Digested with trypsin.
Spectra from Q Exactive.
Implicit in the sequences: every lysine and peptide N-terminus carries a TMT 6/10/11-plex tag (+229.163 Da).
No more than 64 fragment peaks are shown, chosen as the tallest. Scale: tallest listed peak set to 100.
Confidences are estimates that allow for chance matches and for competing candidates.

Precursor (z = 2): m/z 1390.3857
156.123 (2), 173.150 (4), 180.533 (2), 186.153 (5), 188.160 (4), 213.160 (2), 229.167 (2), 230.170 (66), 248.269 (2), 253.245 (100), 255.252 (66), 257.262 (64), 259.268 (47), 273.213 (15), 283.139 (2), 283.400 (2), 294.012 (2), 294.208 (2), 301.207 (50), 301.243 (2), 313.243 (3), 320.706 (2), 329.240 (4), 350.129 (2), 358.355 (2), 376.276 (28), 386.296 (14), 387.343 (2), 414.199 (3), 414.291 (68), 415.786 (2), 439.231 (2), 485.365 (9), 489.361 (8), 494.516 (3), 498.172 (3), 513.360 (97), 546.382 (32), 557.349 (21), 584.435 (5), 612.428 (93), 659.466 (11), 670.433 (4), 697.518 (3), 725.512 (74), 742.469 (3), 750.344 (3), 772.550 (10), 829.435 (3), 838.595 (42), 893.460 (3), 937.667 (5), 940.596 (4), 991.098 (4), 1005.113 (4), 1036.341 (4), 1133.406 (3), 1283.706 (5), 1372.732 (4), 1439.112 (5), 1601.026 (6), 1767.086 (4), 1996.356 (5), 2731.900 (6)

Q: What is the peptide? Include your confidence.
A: AIVVLLVNEGKGNLELLGLK, probability 0.99

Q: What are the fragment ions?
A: 513.360 [b3+], 612.428 [b4+], 725.512 [b5+], 414.291 [b2+], 230.170 [tag ion], 301.207 [b1+], 838.595 [b6+], 546.382 [y3+], 376.276 [y1+], 273.213 [a1+], 386.296 [a2+], 659.466 [y4+], 772.550 [y5+], 485.365 [a3+], 489.361 [y2+], 937.667 [b7+], 584.435 [a4+], 697.518 [a5+], 414.199 [int GNLE], 213.160 [int IV]

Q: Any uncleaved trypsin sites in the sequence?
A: Yes, 1: after K11.

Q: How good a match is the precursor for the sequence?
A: Calc. m/z 1390.3850, error +0.5 ppm.

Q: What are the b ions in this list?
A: b1, b2, b3, b4, b5, b6 and b7.